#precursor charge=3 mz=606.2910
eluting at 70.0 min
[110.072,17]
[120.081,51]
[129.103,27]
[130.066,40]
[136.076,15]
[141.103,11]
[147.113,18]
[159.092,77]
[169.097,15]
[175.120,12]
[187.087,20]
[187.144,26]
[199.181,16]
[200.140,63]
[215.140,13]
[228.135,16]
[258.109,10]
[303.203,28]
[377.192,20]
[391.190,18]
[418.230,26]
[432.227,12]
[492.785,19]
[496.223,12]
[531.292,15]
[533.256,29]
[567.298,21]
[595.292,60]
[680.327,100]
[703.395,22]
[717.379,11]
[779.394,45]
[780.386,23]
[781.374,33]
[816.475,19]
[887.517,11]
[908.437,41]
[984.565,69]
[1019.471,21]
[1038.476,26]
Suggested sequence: KGYM[+15.9949]VWQEVFDN[+0.9840]GVK, probability 99%
PTMs: oxidation on M4 and deamidation on N12
Molecular formula: C83H121N19O25S
Theoretical neutral mass: 1815.8502 Da
Precursor mass error: +0.5 ppm
Matched intensity: 62%
Bonds covered: 10 of 14
From protein: Beta-hexosaminidase (hexb, A0A8M2BJ34)
Position in protein: 383-397
Neutral mass: 1815.851 Da
Order not fixed by the main ion series: K1-M4, G13-V14
Assigned peaks: 120.081 (Imm-F) | 129.103 (y1-H2O) | 136.076 (Imm-Y) | 147.113 (y1) | 159.092 (Imm-W) | 169.097 (b2-NH3) | 258.109 (internal QE) | 303.203 (y3) | 391.190 (b6++) | 418.230 (y4) | 432.227 (b4-CH4SO) | 496.223 (b4) | 531.292 (b5-CH4SO) | 533.256 (y5) | 567.298 (a5) | 595.292 (b5) | 680.327 (y6) | 779.394 (y7) | 781.374 (b6) | 908.437 (y8) | 1019.471 (y9-NH3) | 1038.476 (b8)

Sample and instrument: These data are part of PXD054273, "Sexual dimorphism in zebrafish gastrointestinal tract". organism=Danio rerio. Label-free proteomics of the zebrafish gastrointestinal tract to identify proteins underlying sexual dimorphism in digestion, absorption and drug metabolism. Recorded for this sample: material: gastrointestinal tract. enzyme=trypsin. Precursors were fragmented using HCD; instrument: Q Exactive HF.